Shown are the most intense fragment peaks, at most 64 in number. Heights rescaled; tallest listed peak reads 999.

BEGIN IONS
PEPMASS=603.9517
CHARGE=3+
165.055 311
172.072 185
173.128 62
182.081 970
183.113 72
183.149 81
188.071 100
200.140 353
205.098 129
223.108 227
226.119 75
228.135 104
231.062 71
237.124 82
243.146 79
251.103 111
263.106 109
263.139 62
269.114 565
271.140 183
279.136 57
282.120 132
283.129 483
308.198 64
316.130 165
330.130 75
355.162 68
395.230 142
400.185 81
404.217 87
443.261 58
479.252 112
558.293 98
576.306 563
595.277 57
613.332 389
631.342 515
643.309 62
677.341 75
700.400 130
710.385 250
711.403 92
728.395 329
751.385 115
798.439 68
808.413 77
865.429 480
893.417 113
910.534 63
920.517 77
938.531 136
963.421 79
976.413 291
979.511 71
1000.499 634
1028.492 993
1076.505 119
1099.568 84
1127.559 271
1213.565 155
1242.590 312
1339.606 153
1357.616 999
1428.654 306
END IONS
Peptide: SGHLREAGGYVDDAVTY
Est. probability: 0.99
Mods: none
Monoisotopic mass: 1808.8329 Da
Precursor mass error: +0.2 ppm
Matched intensity: 45%
Cleavages seen: 11 of 16
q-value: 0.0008
Taxon: Caenorhabditis elegans
Precursor neutral mass: 1808.833 Da
Marked peaks:
b13: 1357.616
b10: 1028.492
y1: 182.081
a10: 1000.499
y2: 283.129
b9: 865.429
b12: 1242.590
b14: 1428.654
b11: 1127.559
b13-H2O: 1339.606
b3: 282.120
b7: 751.385
a11: 1099.568
b8: 808.413
internal-VDD: 330.130

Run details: This one is from Caenorhabditis elegans. Sample details: strain: syp-4::ha(ie29); gfp::cosa-1(meIs8); genotype: HA-tagged SYP-4, GFP-tagged COSA-1; material: meiotic nuclei from germline; time: young adult (48 hours after L1); medium: peptone-enriched nematode growth medium with E. coli OP50; treatment: bait: anti-HA antibody (SYP-4::HA); extract: anti-HA immunoprecipitation, in-gel digestion. The peptides result from digestion with chymotrypsin.